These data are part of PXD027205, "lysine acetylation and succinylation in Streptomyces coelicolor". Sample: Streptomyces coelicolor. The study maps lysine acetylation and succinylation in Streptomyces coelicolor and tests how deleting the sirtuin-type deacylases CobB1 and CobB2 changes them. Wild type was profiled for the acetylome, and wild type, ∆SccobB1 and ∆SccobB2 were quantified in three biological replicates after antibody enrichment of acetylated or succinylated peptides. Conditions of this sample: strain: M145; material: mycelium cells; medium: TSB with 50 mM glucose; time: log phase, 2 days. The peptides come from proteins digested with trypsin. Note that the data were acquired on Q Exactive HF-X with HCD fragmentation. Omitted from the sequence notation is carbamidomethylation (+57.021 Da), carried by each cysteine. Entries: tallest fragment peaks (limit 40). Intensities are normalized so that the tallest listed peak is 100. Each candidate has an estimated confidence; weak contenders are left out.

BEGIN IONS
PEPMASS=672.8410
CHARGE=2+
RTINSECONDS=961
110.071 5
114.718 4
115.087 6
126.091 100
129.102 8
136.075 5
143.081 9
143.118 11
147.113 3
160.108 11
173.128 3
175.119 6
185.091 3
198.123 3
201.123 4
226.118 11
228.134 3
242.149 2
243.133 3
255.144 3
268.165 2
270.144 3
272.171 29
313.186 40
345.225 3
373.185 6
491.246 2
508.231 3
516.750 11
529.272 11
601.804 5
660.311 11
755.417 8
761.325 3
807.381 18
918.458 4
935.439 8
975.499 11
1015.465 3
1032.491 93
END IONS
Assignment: AAK(ac)PQFMGAEPR
Match probability: 99%
Chemical formula: C59H93N17O17S | Calculated mass: 1343.6656 Da | Precursor error: +1.4 ppm | Matched intensity: 82% | Bond coverage: 8 of 11 | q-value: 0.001 | From protein: LysM domain-containing protein (SCO4247, Q9L0P4) | Residues: 65-76 | Stretches of unproven order: G8-E10
Assigned peaks: 175.12: y1+, 272.17: y2+, 529.27: y5+, 660.31: y6+, 807.38: y7+, 935.44: y8+, 1032.49: y9+, 516.75: y9++, 601.80: y10++, 143.08: b2+, 313.19: b3+, 255.14: y2-NH3+, 1015.47: y9-NH3+, 508.23: y9-NH3++, 115.09: a2+, 198.12: internal PQ-CO, 226.12: internal PQ, 242.15: internal AK(ac), 268.17: internal K(ac)P, 373.19: internal PQF, 126.09: immonium K(ac)-NH3, 143.12: immonium K(ac)